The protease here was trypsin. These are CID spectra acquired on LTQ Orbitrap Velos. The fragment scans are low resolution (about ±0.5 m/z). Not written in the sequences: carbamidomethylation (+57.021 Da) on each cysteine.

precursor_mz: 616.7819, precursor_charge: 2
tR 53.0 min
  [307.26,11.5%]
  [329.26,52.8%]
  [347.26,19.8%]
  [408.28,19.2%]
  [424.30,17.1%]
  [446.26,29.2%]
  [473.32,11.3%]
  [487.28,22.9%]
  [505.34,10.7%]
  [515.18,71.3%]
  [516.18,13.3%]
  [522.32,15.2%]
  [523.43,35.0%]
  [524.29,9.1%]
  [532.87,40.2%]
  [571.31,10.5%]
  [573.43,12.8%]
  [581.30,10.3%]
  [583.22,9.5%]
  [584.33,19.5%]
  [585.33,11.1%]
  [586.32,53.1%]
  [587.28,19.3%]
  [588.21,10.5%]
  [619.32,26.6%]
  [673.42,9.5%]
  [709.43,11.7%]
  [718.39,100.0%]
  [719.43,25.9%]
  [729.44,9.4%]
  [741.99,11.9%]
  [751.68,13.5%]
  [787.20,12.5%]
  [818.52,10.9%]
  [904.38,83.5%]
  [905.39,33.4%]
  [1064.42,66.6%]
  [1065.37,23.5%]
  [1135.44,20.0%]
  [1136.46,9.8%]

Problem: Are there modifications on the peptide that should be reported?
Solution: No modifications to list.

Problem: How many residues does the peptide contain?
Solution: 10 residues long.

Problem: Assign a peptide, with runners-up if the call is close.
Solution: PACWVPNTCK 99%

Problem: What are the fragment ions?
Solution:
* 307.26 = y2
* 329.26 = b3
* 408.28 = y3
* 487.28 = a4
* 515.18 = b4
* 516.18 = b4 iso1
* 522.32 = y4
* 532.87 = y8^2
* 619.32 = y5
* 718.39 = y6
* 719.43 = y6 iso1
* 904.38 = y7
* 905.39 = y7 iso1
* 1064.42 = y8
* 1065.37 = y8 iso1
* 1135.44 = y9
* 1136.46 = y9 iso1

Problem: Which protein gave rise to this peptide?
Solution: RE22242p (serp, Q86P23), residues 497 to 506.

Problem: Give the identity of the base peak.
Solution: The ion y6 gives the peak at m/z 718.39; it corresponds to the last 6 residues (VPNTCK), charge 1+.